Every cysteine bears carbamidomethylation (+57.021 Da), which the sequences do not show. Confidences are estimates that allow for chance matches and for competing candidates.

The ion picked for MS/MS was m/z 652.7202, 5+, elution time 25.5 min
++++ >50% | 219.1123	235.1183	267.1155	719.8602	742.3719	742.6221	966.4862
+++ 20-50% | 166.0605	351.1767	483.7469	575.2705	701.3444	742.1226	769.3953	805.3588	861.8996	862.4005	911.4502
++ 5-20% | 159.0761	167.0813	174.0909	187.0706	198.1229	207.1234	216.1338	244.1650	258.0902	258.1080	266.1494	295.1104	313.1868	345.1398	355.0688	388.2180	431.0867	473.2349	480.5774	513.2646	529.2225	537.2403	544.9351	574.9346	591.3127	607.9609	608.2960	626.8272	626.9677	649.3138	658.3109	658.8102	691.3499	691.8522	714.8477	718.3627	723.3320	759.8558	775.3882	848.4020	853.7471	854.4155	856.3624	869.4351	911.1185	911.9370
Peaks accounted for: 244.1650 (y2 +PK) | 388.2180 (y4 +GS) | 701.3444 (y7 +PSE) | 351.1767 (y7++) | 869.4351 (y9 +PA) | 966.4862 (y10 +P) | 483.7469 (y10++) | 591.3127 (y12++ +SK) | 626.8272 (y13++ +A) | 691.3499 (y14++ +E) | 719.8602 (y15++ +G) | 769.3953 (y16++ +V) | 513.2646 (y16+++) | 911.1185 (y27+++) | 295.1104 (b2 +YM) | 529.2225 (b4 +PH) | 856.3624 (b7 +PET) | 805.3588 (b14++) | 537.2403 (b14+++) | 861.8996 (b15++ +L) | 574.9346 (b15+++) | 607.9609 (b16+++ +V) | 626.9677 (b17+++ +G) | 853.7471 (b24+++) | 313.1868 (y3-H2O) | 267.1155 (a2) | 649.3138 (p-NH3^5) | 159.0761 (internal-AS) | 187.0706 (internal-GE) | 198.1229 (internal-SK-H2O) | 207.1234 (internal-PH-CO) | 216.1338 (internal-SK) | 235.1183 (internal-PH) | 258.0902 (internal-PC) | 258.1080 (internal-GEA) | 266.1494 (internal-PPA) | 345.1398 (internal-GEAS) | 575.2705 (b15+++ isotope) | 608.2960 (b16+++ isotope) | 691.8522 (y14++ isotope) | 862.4005 (b15++ isotope) | 911.4502 (y27+++ isotope)
ID: YMPHPETPSKPSPCLVGEASKPPAPSEGSPK
Certainty: 90%
Mods: only the fixed ones | Precursor mass error: -1.3 ppm | Explained intensity: 69% | Precursor neutral mass: 3258.565 Da | Specificity: one end was not made by the enzyme | Order not fixed by the main ion series: Y1-M2, P3-H4, P5-T7, P8-C14, S20-K21, P23-A24, P25-E27, G28-S29, P30-K31

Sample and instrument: Proteolysis: trypsin. Fragmentation type: HCD.